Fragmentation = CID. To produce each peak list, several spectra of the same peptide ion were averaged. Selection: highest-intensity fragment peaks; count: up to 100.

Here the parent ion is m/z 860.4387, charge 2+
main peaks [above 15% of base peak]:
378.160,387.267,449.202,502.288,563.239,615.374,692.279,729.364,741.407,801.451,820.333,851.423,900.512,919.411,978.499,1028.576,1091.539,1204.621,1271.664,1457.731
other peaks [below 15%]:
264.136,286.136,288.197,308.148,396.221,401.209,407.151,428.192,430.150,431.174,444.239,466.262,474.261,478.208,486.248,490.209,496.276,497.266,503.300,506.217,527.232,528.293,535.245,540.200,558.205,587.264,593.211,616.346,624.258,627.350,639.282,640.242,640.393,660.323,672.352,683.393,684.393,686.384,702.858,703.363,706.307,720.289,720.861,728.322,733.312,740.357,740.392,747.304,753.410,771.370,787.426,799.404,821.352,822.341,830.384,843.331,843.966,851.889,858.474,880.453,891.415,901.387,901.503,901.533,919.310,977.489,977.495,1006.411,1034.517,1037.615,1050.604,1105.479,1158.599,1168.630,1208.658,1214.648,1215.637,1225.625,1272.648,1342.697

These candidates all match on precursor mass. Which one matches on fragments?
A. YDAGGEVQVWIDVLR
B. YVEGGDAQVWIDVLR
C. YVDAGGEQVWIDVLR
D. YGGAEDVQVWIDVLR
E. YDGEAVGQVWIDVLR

C
Matched b and y fragment ions: 13 for A, 17 for B, 20 for C, 14 for D and 11 for E.

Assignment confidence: almost certain, 99%
Explained peaks:
- 288.20: y2+
- 387.27: y3+
- 502.29: y4+
- 615.37: y5+
- 801.45: y6+
- 900.51: y7+
- 1028.58: y8+
- 1214.65: y10+
- 1271.66: y11+
- 1342.70: y12+
- 1457.73: y13+
- 729.36: y13++
- 378.16: b3+
- 449.20: b4+
- 506.22: b5+
- 563.24: b6+
- 692.28: b7+
- 820.33: b8+
- 919.41: b9+
- 1105.48: b10+
- 720.86: y13-NH3++
- 901.39: b9-H2O+
- 535.25: a6+
- 891.42: a9+
- 851.42: precursor-H2O++
- 286.14: internal-VDA
- 503.30: y4+ M+1
- 901.50: y7+ M+1
- 1215.64: y10+ M+1
- 1272.65: y11+ M+1